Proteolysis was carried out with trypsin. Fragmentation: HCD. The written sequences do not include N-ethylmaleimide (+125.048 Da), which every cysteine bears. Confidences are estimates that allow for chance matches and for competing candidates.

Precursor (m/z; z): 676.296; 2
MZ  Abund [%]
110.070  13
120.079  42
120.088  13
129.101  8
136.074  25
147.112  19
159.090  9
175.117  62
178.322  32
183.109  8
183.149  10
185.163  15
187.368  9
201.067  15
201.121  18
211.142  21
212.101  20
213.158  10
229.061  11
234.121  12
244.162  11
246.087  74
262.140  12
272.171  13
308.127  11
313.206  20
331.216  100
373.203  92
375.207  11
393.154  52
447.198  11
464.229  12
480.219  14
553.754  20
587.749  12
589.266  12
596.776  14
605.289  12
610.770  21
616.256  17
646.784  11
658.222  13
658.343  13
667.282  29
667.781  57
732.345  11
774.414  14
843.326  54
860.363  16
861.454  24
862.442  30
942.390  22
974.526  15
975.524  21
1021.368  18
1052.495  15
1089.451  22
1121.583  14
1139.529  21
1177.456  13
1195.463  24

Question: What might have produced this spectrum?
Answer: MNFVGECDRR
Match confidence: confident
Other possibilities: none

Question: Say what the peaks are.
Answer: 175.117 -> y(1) +R, 331.216 -> y(2) +R, 860.363 -> y(6), 480.219 -> y(7)++ +V, 553.754 -> y(8)++ +F, 610.770 -> y(9)++ +N, 246.087 -> b(2) +MN, 393.154 -> b(3) +F, 1021.368 -> b(8), 1177.456 -> b(9) +R, 313.206 -> y(2)-H2O, 843.326 -> y(6)-NH3, 942.390 -> y(7)-NH3, 1089.451 -> y(8)-NH3, 229.061 -> b(2)-NH3, 667.282 -> p-H2O++, 667.781 -> p-NH3++, 120.079 -> imm. F

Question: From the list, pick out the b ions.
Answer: b2, b3, b8 and b9.